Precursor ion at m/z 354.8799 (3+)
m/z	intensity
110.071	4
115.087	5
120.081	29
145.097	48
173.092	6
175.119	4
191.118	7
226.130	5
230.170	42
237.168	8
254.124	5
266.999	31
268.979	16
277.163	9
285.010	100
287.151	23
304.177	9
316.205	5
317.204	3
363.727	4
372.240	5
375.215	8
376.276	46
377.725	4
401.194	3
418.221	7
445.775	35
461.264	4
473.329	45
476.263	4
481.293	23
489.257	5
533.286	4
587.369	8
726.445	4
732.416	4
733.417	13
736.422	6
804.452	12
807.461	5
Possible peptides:
  TAFRNPK[TMT6plex]	0.99
Modifications: a TMT 6/10/11-plex tag on K7
Elemental formula: C45[13C]4H80N13[15N]O12
Matched intensity: 55%
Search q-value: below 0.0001
Neutral mass: 1061.618 Da
Order not shown by the fragments: none
Interpreted peaks:
110.071	4	unassigned
115.087	5	unassigned
120.081	29	Imm-F
145.097	48	a_2
173.092	6	b_2
175.119	4	unassigned
191.118	7	unassigned
226.130	5	unassigned
230.170	42	whole tag
237.168	8	y_2(2+)
254.124	5	unassigned
266.999	31	unassigned
268.979	16	unassigned
277.163	9	unassigned
285.010	100	unassigned
287.151	23	unassigned
304.177	9	internal FR
316.205	5	unassigned
317.204	3	unassigned
363.727	4	y_4-NH3(2+)
372.240	5	y_4(2+)
375.215	8	internal AFR
376.276	46	y_1
377.725	4	unassigned
401.194	3	unassigned
418.221	7	internal FRN
445.775	35	y_5(2+)
461.264	4	unassigned
473.329	45	y_2
476.263	4	b_4
481.293	23	y_6(2+)
489.257	5	internal AFRN
533.286	4	unassigned
587.369	8	y_3
726.445	4	y_4-NH3
732.416	4	unassigned
733.417	13	unassigned
736.422	6	unassigned
804.452	12	unassigned
807.461	5	unassigned

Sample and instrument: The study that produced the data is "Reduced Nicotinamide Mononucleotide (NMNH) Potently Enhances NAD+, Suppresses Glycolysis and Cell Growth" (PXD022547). Organism(s): Homo sapiens. Conditions of this sample: material: cultured cells. Protein digestion was performed with trypsin. These are HCD spectra acquired on Orbitrap Fusion Lumos.